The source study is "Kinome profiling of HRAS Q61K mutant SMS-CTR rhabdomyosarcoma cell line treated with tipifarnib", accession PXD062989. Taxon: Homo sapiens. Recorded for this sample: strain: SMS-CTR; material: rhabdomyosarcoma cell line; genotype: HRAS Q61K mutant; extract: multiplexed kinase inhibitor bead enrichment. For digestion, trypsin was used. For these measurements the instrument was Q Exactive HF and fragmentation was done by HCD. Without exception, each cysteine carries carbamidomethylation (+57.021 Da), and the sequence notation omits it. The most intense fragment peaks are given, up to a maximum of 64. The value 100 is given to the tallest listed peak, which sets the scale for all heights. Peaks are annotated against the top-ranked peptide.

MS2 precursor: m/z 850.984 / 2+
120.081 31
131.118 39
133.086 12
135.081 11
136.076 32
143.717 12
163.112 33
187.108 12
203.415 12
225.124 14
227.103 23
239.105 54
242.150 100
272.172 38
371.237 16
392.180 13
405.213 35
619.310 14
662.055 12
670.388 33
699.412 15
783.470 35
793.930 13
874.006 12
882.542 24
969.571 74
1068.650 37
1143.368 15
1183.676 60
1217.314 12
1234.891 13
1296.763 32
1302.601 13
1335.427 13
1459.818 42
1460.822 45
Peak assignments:
ion	m/z
y2+	272.172
y3+	371.237
y6+	670.388
y7+	783.470
y8+	882.542
y9+	969.571
y10+	1068.650
y11+	1183.676
y12+	1296.763
y13+	1459.818
b2+	242.150
b3+	405.213
b2-NH3+	225.124
int VS	187.108
int YLD	392.180
Imm-Y	136.076
y13+ 13C	1460.822
Best candidate: LQYLDVSVLGELVPR
Match confidence: 0.99
Mods: none | Calculated mass: 1699.9509 Da | Backbone bonds with an ion: 10 of 14 | Source protein: Proteasome adapter and scaffold protein ECM29 (ECPAS, Q5VYK3) | Protein's organism: Homo sapiens